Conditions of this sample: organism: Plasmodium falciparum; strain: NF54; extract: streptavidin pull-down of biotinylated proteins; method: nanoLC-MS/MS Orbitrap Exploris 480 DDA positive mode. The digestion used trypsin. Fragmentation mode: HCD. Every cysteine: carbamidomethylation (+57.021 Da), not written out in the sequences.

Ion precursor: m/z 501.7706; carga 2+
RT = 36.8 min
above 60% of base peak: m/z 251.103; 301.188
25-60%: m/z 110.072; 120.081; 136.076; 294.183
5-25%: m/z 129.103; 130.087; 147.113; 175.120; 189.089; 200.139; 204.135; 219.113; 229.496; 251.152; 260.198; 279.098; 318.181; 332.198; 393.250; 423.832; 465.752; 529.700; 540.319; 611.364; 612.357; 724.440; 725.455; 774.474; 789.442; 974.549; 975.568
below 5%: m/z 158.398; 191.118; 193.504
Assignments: 120.081 = immonium F | 129.103 = y1-H2O | 130.087 = y1-NH3 | 136.076 = immonium Y | 147.113 = y1 | 191.118 = internal AF-CO | 219.113 = internal AF | 251.103 = a2 | 279.098 = b2 | 294.183 = y2 | 318.181 = internal AFV | 332.198 = internal IAF | 393.250 = y3 | 540.319 = y4 | 724.440 = y6
Possible sequences:
  DYIAFVFK [confident]
Modified residues: none; Chemical formula: C51H71N9O12; Monoisotopic mass: 1001.5222 Da; Cleavages seen: 5 of 7; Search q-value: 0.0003